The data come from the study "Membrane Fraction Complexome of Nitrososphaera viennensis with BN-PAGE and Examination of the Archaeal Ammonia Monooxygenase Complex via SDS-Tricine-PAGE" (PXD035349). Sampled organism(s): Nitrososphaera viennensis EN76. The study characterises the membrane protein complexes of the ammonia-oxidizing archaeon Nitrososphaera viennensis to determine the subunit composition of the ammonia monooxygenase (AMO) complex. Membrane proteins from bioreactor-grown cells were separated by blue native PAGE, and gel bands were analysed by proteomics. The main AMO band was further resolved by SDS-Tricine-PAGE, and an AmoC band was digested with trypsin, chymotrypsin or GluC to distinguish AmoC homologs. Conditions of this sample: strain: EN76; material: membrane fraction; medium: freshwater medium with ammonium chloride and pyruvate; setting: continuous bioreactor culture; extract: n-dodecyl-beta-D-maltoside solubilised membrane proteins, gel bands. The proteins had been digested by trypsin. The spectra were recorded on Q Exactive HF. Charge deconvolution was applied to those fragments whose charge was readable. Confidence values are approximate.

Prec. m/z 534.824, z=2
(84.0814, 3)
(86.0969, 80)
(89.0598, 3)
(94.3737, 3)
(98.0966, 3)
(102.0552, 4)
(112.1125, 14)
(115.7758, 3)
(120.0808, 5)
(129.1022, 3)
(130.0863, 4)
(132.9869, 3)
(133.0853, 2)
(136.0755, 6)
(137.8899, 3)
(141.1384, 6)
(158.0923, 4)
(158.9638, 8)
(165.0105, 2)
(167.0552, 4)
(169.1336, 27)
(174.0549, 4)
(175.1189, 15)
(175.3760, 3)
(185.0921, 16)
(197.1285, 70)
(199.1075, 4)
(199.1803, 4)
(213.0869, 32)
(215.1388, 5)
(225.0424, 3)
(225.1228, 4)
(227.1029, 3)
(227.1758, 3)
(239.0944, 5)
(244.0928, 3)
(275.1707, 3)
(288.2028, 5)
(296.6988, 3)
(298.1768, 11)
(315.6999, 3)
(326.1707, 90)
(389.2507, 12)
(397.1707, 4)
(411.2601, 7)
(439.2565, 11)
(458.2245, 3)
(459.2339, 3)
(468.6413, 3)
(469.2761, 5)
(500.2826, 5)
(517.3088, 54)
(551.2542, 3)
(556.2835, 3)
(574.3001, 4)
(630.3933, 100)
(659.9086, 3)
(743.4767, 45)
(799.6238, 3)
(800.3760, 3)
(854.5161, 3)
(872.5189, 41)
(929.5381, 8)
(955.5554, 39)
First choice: [Delta:H(2)C(2)]-IGEIIQTLR 80%
Observed mass: 1067.633 Da
Fragment ions:
ion	m/z
y5	630.3933
b3	326.1707
imm(L/I)	86.0969
b2	197.1285
y4	517.3088
y6	743.4767
y7	872.5189
a2	169.1336
y1	175.1189
a1	112.1125
y3	389.2507
b4	439.2565
a3	298.1768
y8	929.5381
a4	411.2601
internal TL	215.1388
y2	288.2028
y4-17	500.2826
imm(E)	102.0552
internal II-28	199.1803
y1-17	158.0923
y5^2	315.6999
internal II	227.1758
y7-18	854.5161